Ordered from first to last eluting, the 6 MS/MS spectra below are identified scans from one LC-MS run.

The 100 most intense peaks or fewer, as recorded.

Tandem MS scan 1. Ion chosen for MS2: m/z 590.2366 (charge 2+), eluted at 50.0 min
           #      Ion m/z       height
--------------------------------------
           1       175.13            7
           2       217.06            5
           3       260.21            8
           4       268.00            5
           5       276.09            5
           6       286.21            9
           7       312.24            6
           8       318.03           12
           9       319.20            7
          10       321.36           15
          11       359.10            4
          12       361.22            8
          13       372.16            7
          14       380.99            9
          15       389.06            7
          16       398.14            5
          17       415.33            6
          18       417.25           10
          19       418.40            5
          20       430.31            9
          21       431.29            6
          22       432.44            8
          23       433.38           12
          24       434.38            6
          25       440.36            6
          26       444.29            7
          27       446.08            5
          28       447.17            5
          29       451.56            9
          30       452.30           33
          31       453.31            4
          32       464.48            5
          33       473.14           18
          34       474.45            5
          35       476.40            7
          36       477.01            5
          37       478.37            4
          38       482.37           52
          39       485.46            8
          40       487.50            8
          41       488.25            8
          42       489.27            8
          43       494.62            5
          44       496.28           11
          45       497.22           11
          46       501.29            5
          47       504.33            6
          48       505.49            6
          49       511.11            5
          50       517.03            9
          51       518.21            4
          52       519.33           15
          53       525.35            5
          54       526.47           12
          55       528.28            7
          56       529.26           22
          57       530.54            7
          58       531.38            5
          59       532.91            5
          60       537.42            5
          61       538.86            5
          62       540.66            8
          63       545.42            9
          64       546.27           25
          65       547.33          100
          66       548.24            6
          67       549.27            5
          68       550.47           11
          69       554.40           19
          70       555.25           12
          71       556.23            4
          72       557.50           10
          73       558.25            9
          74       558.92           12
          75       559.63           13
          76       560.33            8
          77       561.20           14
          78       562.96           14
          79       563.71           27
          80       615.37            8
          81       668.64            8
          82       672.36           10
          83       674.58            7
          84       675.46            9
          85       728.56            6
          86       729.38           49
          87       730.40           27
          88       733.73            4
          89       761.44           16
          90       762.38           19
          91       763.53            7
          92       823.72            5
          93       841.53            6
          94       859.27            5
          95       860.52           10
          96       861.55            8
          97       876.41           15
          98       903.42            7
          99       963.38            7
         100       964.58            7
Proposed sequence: DTSM(+15.99)GGYMSSK (0.99)
Formula: C46H74N12O20S2; Matched intensity: 32%; Residues the ladder does not order: D1-T2, S9-K11
Fragment matches: 321.36 is y3, 452.30 is y4, 615.37 is y5, 672.36 is y6, 729.38 is y7, 876.41 is y8, 963.38 is y9, 482.37 is y9++, 286.21 is b3-H2O, 547.33 is b6-H2O, 276.09 is a3, 453.31 is y4 13C, 548.24 is b6-H2O 13C, 730.40 is y7 13C

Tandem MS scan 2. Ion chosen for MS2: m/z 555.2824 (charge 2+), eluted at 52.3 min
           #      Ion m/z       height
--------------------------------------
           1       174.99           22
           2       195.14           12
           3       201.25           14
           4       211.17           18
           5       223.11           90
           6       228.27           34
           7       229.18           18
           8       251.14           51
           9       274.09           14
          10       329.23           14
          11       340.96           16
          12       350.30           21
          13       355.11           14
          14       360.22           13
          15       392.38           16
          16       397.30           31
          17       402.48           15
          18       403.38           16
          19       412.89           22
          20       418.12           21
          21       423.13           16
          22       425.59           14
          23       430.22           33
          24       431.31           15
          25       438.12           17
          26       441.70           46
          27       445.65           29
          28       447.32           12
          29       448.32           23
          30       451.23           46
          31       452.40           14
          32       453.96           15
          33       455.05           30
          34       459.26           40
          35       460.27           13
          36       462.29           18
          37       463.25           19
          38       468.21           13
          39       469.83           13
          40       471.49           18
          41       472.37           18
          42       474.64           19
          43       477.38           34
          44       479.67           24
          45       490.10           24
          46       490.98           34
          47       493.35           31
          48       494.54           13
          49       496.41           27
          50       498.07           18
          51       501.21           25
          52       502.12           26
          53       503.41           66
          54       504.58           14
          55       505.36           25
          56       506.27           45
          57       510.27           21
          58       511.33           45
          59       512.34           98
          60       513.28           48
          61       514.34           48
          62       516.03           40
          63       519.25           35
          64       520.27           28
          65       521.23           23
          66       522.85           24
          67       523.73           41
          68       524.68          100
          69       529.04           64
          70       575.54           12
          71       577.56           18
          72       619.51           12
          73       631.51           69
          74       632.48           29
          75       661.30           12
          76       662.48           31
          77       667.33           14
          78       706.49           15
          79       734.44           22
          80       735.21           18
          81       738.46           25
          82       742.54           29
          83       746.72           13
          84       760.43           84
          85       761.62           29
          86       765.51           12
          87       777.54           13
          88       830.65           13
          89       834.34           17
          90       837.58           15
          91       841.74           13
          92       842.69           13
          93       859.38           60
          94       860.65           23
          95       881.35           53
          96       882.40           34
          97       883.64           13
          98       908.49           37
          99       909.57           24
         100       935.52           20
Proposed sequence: SYVEQTVQR (0.98)
Formula: C47H76N14O17; Matched intensity: 21%; Residues the ladder does not order: S1-Y2, T6-Q8
Fragment matches: 174.99 is y1, 503.41 is y4, 631.51 is y5, 760.43 is y6, 859.38 is y7, 430.22 is y7++, 251.14 is b2, 350.30 is b3, 935.52 is b8, 223.11 is a2, 504.58 is y4 13C, 632.48 is y5 13C, 761.62 is y6 13C

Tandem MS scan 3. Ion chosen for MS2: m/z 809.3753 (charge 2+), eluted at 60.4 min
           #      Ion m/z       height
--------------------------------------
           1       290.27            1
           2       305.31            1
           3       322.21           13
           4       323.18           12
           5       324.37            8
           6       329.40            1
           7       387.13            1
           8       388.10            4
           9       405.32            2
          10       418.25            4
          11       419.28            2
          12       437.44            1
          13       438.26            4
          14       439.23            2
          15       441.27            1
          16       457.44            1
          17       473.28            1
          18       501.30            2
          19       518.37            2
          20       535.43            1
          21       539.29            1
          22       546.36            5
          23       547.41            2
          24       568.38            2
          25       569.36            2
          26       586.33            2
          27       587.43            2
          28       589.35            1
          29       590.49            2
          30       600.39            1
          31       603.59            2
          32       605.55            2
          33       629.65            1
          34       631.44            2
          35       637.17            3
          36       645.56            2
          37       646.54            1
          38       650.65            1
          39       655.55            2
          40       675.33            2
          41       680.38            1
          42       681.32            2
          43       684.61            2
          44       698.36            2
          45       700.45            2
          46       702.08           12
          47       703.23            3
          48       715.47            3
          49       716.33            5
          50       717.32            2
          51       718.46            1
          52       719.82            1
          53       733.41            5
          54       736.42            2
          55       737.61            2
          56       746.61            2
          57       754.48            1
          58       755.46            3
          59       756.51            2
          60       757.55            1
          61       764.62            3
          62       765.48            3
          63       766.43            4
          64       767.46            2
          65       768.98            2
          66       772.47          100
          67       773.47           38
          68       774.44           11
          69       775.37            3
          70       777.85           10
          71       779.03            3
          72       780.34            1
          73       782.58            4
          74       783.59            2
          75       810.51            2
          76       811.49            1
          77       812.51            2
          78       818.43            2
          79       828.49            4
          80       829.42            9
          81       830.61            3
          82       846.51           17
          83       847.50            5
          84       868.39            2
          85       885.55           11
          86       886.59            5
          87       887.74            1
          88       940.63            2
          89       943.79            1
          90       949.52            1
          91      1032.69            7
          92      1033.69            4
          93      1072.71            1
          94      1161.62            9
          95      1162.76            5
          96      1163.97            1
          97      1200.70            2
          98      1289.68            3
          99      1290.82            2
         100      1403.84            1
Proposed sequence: SQLQEM(+15.99)IPEQQDR (0.90)
Formula: C65H108N20O26S; Matched intensity: 59%; Residues the ladder does not order: S1-Q2, Q11-R13
Fragment matches: 418.25 is y3, 546.36 is y4, 675.33 is y5, 772.47 is y6, 885.55 is y7, 1032.69 is y8, 1161.62 is y9, 1289.68 is y10, 645.56 is y10++, 702.08 is y11++, 733.41 is b6, 846.51 is b7, 755.46 is y6-NH3, 569.36 is b5-NH3, 715.47 is b6-H2O, 716.33 is b6-NH3, 828.49 is b7-H2O, 829.42 is b7-NH3, 547.41 is y4 13C, 717.32 is b6-NH3 13C, 773.47 is y6 13C, 830.61 is b7-NH3 13C, 847.50 is b7 13C, 886.59 is y7 13C, 1033.69 is y8 13C, 1162.76 is y9 13C, 1290.82 is y10 13C

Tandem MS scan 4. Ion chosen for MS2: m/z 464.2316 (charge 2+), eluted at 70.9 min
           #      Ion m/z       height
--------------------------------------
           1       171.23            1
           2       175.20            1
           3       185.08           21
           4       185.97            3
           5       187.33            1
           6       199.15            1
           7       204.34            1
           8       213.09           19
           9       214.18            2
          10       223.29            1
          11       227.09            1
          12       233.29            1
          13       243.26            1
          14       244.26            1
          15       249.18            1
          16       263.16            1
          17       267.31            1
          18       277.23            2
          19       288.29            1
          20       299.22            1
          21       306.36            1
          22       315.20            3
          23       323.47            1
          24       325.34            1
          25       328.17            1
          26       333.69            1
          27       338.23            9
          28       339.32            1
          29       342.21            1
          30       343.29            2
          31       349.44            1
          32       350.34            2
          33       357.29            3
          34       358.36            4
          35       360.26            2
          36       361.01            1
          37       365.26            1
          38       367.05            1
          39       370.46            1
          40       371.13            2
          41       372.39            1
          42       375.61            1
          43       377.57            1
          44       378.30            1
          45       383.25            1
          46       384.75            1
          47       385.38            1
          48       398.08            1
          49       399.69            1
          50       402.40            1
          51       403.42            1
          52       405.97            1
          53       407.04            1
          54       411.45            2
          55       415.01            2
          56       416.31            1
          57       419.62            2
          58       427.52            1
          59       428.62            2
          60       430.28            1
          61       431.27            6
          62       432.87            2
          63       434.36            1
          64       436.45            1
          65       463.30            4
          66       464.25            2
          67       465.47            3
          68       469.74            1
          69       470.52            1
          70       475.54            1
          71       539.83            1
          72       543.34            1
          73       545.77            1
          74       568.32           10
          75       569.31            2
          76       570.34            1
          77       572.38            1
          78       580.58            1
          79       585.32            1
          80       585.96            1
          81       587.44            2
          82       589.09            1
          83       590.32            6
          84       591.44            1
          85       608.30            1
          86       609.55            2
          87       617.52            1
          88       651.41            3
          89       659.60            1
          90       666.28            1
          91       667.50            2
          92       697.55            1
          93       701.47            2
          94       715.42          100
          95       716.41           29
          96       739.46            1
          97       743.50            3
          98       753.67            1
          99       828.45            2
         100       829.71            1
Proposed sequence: VIFDDYR (0.99)
Formula: C43H62N10O13; Matched intensity: 64%; Residues the ladder does not order: Y6-R7
Fragment matches: 338.23 is y2, 568.32 is y4, 715.42 is y5, 358.36 is y5++, 415.01 is y6++, 213.09 is b2, 360.26 is b3, 590.32 is b5, 185.08 is a2, 569.31 is y4 13C, 591.44 is b5 13C, 716.41 is y5 13C

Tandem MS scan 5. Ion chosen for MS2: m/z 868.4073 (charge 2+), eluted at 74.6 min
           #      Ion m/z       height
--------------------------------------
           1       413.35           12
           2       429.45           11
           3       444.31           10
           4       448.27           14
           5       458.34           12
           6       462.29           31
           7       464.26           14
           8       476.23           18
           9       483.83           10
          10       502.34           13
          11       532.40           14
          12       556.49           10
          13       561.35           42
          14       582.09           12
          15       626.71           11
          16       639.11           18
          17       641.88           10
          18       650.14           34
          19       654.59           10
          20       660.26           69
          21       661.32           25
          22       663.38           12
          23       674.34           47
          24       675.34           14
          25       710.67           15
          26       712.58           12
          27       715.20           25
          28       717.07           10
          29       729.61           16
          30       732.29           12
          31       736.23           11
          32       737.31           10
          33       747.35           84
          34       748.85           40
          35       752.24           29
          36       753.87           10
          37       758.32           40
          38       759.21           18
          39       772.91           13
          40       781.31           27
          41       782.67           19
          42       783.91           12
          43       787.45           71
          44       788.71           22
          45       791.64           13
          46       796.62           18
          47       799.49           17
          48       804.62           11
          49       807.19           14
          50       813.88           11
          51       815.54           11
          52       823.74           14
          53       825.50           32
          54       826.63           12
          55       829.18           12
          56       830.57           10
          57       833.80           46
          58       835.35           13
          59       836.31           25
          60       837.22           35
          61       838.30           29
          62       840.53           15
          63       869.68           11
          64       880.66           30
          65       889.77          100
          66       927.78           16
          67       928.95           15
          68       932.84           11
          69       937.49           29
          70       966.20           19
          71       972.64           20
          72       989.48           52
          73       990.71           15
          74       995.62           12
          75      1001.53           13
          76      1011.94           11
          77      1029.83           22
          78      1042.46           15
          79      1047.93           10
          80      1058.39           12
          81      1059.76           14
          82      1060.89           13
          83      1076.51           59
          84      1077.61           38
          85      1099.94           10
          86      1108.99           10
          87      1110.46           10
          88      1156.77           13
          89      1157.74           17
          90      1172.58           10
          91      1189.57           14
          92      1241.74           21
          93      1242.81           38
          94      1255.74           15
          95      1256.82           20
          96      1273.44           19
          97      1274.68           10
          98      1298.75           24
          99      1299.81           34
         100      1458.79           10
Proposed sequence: VADFNLSNQSPDMAAR (0.90)
Formula: C72H114N22O26S; Matched intensity: 16%; Residues the ladder does not order: V1-N5, N8-D12, M13-R16
Fragment matches: 448.27 is y4, 989.48 is y9, 1076.51 is y10, 1189.57 is y11, 1172.58 is y11-NH3, 660.26 is y6 or b6, 747.35 is y7 or b7, 1077.61 is y10 13C

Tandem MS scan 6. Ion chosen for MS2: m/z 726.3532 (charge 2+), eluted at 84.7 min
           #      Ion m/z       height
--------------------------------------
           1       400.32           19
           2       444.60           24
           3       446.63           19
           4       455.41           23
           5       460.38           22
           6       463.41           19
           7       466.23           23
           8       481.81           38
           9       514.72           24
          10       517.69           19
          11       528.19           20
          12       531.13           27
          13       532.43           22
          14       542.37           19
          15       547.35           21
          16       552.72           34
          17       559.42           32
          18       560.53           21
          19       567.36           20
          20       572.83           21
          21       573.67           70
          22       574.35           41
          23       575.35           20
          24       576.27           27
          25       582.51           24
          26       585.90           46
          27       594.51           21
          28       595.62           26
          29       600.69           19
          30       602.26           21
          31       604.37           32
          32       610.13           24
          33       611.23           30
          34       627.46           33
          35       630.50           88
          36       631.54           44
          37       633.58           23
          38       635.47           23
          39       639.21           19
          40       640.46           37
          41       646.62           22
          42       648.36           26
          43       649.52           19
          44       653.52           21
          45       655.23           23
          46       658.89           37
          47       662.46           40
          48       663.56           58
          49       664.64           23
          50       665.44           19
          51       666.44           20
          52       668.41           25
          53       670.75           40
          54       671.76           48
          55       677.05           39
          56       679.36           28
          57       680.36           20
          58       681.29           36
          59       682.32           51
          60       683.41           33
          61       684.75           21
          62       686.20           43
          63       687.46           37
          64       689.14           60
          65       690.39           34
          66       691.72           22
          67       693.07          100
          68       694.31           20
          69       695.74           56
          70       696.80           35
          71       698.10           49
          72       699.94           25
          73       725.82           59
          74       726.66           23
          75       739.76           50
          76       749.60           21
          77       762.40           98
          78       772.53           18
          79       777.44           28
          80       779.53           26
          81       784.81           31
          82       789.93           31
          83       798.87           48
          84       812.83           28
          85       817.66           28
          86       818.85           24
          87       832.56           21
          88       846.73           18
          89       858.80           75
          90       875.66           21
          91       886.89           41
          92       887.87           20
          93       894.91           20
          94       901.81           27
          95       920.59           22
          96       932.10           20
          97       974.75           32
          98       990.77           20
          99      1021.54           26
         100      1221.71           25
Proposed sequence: LSDDYEVADVLGR (0.85)
Formula: C62H98N16O24; Matched intensity: 7%; Residues the ladder does not order: L1-D4, Y5-V7, D9-R13
Fragment matches: 559.42 is y5, 630.50 is y6, 1021.54 is y9, 576.27 is b5-H2O, 631.54 is y6 13C

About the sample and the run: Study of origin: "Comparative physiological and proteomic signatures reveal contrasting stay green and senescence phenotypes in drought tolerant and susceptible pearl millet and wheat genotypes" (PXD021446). Species in the dataset: Triticum aestivum and [Pennisetum] glaucum subsp. monodii. Comparative physiological and proteomic study of drought stress responses in drought-tolerant and susceptible genotypes of pearl millet (843-22B, ICTP8203) and wheat (White Fife, TRI 5630). Roots, leaves and seeds were collected from well-watered control and drought-stressed plants with four biological replicates per condition to define stay-green and senescence proteome signatures. The sample: extract: total protein, SDS-PAGE pre-fractionated, in-gel tryptic digest. The protease here was trypsin. Note that the data were acquired on LTQ Orbitrap Elite with CID fragmentation. MS2 resolution: low (0.5 m/z tolerance).